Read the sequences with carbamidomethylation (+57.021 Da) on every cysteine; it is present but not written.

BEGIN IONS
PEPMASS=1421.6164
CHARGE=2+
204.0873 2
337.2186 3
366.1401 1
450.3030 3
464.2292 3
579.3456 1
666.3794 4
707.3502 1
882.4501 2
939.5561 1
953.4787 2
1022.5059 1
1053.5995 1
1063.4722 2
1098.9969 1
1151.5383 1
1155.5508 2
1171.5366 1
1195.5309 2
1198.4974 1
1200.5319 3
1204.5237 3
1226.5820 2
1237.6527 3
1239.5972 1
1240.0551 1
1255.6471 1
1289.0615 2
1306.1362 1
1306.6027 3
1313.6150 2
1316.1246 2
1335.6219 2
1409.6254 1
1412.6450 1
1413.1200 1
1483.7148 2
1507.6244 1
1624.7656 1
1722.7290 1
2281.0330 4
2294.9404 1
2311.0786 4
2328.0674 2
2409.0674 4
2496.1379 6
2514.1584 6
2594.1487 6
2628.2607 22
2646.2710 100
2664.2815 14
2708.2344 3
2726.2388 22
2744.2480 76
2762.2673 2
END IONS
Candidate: K(+4.03)SEDSLLR(+6.02)NS(+79.97)DEEES(+79.97)ASESELWK(+4.03)
Match probability: 85%
Also possible: something else [15%]
Modified residues: a SILAC label on K1, a heavy SILAC label on R8, phosphorylation on S10, phosphorylation on S15 and a SILAC label on K23
Elemental formula: C104[13C]6H168[2H]8N30O53P2
Explained intensity: 14%
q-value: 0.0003
Taxon: Homo sapiens
Neutral mass: 2841.218 Da
Residues whose order the peaks leave open: K1-D4, S5-R8, S10-D11, S17-E18, W22-K23
Ions assigned: 337.2186 -> y2, 450.3030 -> y3, 579.3456 -> y4, 666.3794 -> y5, 882.4501 -> y7, 953.4787 -> y8, 1507.6244 -> y12, 464.2292 -> b4, 939.5561 -> b8, 1053.5995 -> b9, 1335.6219 -> b11, 1722.7290 -> b14, 1022.5059 -> y9-H3PO4, 1151.5383 -> y10-H3PO4, 1409.6254 -> y12-H3PO4, 2281.0330 -> y19-H3PO4, 1237.6527 -> b11-H3PO4, 1624.7656 -> b14-H3PO4, 2294.9404 -> b20-H3PO4, 1204.5237 -> b21-H3PO4++, 2594.1487 -> b22-H3PO4, 1413.1200 -> precursor-NH3++

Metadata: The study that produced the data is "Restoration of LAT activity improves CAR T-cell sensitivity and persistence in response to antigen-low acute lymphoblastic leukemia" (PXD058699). The origin of the sample is Homo sapiens. Enzyme used for proteolysis: trypsin. Note that the instrument was Q Exactive HF-X. Where isotope peaks gave a fragment's charge, it was converted to its singly charged m/z.